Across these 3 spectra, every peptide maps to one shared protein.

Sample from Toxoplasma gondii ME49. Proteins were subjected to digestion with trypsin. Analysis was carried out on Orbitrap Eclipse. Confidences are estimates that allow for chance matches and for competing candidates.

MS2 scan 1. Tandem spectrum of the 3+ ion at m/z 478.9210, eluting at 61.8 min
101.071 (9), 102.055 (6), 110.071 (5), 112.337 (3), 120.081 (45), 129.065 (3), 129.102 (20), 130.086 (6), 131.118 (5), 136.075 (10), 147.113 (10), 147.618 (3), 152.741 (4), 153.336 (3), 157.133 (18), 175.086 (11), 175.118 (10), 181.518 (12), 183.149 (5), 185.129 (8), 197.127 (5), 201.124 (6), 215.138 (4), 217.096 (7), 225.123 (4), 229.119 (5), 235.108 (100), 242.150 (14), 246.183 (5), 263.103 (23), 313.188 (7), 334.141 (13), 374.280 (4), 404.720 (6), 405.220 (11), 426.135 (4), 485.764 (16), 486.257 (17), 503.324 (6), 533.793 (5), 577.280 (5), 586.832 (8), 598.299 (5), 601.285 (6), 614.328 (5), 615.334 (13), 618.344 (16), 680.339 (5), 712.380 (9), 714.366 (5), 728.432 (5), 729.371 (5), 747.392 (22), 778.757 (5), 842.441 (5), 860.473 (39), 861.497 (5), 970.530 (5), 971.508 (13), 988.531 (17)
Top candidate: DFALQLEDEKVK (99%)
Interpreted peaks: 147.113 -> y1, 246.183 -> y2, 374.280 -> y3, 503.324 -> y4, 618.344 -> y5, 747.392 -> y6, 860.473 -> y7, 988.531 -> y8, 586.832 -> y10^2+, 263.103 -> b2, 334.141 -> b3, 129.102 -> y1-H2O, 130.086 -> y1-NH3, 729.371 -> y6-H2O, 970.530 -> y8-H2O, 971.508 -> y8-NH3, 485.764 -> y8-H2O^2+, 486.257 -> y8-NH3^2+, 235.108 -> a2, 157.133 -> int. AL-CO, 185.129 -> int. AL, 242.150 -> int. LQ, 313.188 -> int. ALQ, 101.071 -> imm. Q, 102.055 -> imm. E, 120.081 -> imm. F

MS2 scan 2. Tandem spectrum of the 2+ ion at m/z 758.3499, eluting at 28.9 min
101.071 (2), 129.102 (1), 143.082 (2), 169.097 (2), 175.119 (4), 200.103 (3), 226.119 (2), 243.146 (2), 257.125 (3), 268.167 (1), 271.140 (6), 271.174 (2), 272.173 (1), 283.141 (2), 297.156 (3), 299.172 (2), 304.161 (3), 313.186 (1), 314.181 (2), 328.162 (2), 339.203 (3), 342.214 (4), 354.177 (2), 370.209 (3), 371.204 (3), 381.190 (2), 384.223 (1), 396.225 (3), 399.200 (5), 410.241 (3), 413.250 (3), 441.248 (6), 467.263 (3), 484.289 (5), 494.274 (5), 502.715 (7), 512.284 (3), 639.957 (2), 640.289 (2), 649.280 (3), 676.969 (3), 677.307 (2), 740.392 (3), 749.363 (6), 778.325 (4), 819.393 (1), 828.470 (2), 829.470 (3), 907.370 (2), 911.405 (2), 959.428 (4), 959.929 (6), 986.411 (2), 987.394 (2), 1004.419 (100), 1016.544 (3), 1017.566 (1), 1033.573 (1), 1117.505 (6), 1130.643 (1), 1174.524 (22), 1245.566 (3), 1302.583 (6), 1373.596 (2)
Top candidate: AAAGAGLPEESEEER (99%)
Interpreted peaks: 175.119 -> y1, 304.161 -> y2, 649.280 -> y5, 778.325 -> y6, 907.370 -> y7, 1004.419 -> y8, 502.715 -> y8^2+, 1117.505 -> y9, 1174.524 -> y10, 1245.566 -> y11, 1302.583 -> y12, 143.082 -> b2, 271.140 -> b4, 399.200 -> b6, 512.284 -> b7, 986.411 -> y8-H2O, 987.394 -> y8-NH3, 381.190 -> b6-H2O, 494.274 -> b7-H2O, 243.146 -> a4, 371.204 -> a6, 484.289 -> a7, 200.103 -> int. AAG, 257.125 -> int. AGAG, 268.167 -> int. GLP, 299.172 -> int. GAGL, 339.203 -> int. AGLP

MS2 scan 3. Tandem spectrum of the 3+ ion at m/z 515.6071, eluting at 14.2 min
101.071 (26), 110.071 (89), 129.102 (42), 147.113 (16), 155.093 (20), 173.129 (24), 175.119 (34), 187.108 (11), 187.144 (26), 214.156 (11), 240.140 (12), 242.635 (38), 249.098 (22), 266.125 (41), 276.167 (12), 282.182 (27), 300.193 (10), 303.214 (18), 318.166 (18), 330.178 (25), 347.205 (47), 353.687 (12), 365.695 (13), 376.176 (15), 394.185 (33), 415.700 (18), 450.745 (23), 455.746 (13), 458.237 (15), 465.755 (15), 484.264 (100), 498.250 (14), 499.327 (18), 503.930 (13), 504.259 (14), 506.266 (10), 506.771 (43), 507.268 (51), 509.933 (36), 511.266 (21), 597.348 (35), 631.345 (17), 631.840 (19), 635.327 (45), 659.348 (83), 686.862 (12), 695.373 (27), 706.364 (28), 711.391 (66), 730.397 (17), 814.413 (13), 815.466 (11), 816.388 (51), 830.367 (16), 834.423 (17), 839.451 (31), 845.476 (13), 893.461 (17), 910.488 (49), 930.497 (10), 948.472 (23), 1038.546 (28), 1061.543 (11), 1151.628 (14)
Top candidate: HQQIQAQNLHATR (99%)
Interpreted peaks: 175.119 -> y1, 276.167 -> y2, 347.205 -> y3, 484.264 -> y4, 242.635 -> y4^2+, 597.348 -> y5, 711.391 -> y6, 839.451 -> y7, 910.488 -> y8, 455.746 -> y8^2+, 1038.546 -> y9, 1151.628 -> y10, 266.125 -> b2, 394.185 -> b3, 507.268 -> b4, 635.327 -> b5, 318.166 -> b5^2+, 706.364 -> b6, 353.687 -> b6^2+, 834.423 -> b7, 948.472 -> b8, 1061.543 -> b9, 330.178 -> y3-NH3, 893.461 -> y8-NH3, 511.266 -> y9-NH3^2+, 631.345 -> y11-H2O^2+, 631.840 -> y11-NH3^2+, 695.373 -> y12-H2O^2+, 249.098 -> b2-NH3, 376.176 -> b3-H2O, 509.933 -> precursor-NH3^3+, 101.071 -> imm. Q, 110.071 -> imm. H

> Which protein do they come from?
EF hand domain-containing protein (TGME49_227800, S8GFP6).

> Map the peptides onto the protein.
AAAGAGLPEESEEER (638-652), DFALQLEDEKVK (712-723), HQQIQAQNLHATR (782-794).

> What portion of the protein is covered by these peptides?
Residues covered: 40; residues in the protein: 1280; coverage: 3%.